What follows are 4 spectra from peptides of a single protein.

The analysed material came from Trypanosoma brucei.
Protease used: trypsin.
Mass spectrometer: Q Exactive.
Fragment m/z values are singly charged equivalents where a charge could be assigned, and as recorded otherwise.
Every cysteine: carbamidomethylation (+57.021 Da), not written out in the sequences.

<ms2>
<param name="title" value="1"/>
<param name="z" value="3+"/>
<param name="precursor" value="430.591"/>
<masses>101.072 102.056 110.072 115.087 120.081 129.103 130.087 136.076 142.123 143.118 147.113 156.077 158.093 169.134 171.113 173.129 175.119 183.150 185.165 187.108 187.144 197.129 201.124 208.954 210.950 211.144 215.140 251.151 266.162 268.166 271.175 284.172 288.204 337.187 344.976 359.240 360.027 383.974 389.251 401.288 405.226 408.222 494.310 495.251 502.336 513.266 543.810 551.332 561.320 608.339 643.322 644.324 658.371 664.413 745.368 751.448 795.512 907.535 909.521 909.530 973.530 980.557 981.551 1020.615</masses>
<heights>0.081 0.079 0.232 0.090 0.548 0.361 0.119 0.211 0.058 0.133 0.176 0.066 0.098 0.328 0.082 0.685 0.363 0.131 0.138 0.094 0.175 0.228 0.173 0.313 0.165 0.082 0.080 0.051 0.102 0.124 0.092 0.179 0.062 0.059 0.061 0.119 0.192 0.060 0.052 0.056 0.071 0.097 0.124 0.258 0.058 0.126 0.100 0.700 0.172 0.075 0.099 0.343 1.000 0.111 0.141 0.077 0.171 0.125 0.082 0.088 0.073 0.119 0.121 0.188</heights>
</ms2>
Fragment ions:
ion	m/z
y1	147.113
y2	284.172
y4	494.310
y5	551.332
y6	664.413
y7	751.448
y9	909.521
y10	980.557
b2	211.144
y1-H2O	129.103
y1-NH3	130.087
y2-H2O	266.162
b7-H2O	608.339
a2	183.150
internal PVA	268.166
internal GPLH	405.226
internal PVASAS	513.266
Imm-H	110.072
Sequences that fit:
1. IPVASASIGPLHK 0.99

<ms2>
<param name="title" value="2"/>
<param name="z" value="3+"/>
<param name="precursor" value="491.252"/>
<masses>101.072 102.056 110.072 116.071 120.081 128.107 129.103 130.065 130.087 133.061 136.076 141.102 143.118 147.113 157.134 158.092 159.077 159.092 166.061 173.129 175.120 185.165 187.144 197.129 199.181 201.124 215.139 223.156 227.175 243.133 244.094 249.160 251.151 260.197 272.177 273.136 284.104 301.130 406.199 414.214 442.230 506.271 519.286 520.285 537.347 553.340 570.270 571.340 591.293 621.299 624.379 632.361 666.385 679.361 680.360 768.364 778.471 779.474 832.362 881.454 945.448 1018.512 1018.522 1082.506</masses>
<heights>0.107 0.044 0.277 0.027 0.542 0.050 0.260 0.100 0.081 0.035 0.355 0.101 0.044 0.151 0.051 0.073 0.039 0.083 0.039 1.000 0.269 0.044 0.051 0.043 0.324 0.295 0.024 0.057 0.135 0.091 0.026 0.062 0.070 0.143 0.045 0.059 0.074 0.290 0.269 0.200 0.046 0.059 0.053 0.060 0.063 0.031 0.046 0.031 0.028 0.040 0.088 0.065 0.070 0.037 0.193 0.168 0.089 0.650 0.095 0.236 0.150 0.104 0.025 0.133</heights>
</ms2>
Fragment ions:
ion	m/z
y1	175.120
y4	570.270
y6	832.362
y7	945.448
y8	1082.506
b2	227.175
y1-NH3	158.092
y4-CH4SO	506.271
y5-CH4SO	621.299
y6-CH4SO	768.364
y7-CH4SO	881.454
y8-CH4SO	1018.512
a2	199.181
internal IYH	414.214
Imm-H	110.072
Imm-F	120.081
Imm-Y	136.076
Sequences that fit:
1. IIYHLFDM[+15.9949]FTR 0.99

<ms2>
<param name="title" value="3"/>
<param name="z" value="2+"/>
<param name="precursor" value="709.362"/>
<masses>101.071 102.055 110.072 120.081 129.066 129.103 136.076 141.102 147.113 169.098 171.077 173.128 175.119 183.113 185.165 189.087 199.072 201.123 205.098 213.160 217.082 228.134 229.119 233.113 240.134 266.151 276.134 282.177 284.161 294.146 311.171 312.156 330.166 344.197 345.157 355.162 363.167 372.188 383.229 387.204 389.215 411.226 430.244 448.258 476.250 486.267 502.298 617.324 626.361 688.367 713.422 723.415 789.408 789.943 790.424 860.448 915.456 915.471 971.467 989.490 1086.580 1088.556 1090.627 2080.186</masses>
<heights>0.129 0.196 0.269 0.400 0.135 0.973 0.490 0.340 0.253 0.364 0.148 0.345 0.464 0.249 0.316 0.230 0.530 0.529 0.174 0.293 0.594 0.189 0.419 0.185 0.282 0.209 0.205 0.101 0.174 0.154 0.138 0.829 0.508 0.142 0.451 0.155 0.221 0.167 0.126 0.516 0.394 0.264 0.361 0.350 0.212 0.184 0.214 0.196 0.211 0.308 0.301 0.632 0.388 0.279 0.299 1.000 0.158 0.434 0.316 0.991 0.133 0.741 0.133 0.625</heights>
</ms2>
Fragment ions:
ion	m/z
y1	147.113
y3	389.215
y4	502.298
y5	617.324
y6	688.367
y7	789.408
y8	860.448
y9	989.490
y10	1088.556
b2	217.082
b3	330.166
y1-H2O	129.103
y3-NH3	372.188
b2-H2O	199.072
b3-H2O	312.156
b4-H2O	411.226
a1	102.055
a2	189.087
Imm-Q	101.071
Sequences that fit:
1. ESIVEATADLNQK 0.99

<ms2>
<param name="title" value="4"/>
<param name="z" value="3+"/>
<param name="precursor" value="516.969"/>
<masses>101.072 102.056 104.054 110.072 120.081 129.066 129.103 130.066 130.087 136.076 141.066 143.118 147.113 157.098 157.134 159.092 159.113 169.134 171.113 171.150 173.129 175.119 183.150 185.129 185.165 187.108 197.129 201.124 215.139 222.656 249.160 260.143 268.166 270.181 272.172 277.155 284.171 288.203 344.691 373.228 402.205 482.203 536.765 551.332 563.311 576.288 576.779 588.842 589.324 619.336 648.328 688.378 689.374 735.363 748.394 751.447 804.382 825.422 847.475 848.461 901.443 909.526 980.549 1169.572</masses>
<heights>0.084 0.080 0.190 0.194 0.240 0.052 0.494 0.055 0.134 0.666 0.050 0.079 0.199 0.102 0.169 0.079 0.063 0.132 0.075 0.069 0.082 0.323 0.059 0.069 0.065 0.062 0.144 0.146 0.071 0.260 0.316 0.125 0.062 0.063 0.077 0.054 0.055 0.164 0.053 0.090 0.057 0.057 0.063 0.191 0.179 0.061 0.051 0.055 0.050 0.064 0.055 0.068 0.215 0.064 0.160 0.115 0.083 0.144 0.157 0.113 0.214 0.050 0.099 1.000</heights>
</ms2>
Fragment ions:
ion	m/z
y1	147.113
y2	284.171
y5	551.332
y7	751.447
y9	909.526
y10	980.549
y12^2	588.842
b2	260.143
b3	373.228
y1-H2O	129.103
y1-NH3	130.087
Imm-M	104.054
Imm-H	110.072
Sequences that fit:
1. MKIPVASASIGPLHK 0.99

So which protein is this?
Eukaryotic translation initiation factor 5B (28H13.240, Q586X2).

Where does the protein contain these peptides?
ESIVEATADLNQK (290-302), MKIPVASASIGPLHK (615-629), IPVASASIGPLHK (617-629), IIYHLFDMFTR (675-685).

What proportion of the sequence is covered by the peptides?
They account for 39 of the protein's 833 residues (5%).